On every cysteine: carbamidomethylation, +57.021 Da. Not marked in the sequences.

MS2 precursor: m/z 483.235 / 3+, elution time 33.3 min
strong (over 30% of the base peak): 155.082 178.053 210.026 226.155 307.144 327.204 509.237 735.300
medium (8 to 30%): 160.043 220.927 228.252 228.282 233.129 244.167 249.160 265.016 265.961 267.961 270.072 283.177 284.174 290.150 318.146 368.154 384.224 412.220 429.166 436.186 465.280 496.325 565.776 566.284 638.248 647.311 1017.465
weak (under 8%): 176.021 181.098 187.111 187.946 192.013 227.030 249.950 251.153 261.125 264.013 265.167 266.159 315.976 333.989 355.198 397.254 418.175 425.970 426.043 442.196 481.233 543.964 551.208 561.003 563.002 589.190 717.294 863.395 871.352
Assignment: GPYLGPKPSDECK (prob. 0.99)
Modifications: only the fixed ones
Molecular formula: C63H98N16O21S
Calculated mass: 1446.6813 Da
Explained intensity: 40%
Bond coverage: 9 of 12
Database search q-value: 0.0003
Order taken from the database: G1-P2, G5-P6, C12-K13
Explained peaks: b(2) (155.082), int GPK (283.177), a(3) (290.150), y(2) (307.144), b(3) (318.146), y(6) 2+ (368.154), y(3)-H2O (418.175), y(3) (436.186), y(9) 2+ (509.237), y(4) (551.208), y(10) 2+ (565.776), int PSDEC (589.190), y(5) (638.248), y(11) 2+ (647.311), y(6)-H2O (717.294), y(6) (735.300), y(7) (863.395), y(9) (1017.465)

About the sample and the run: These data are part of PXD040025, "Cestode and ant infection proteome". The sample comes from Temnothorax nylanderi. Cleaved with trypsin. Fragment spectra were generated by HCD and measured on Q Exactive HF.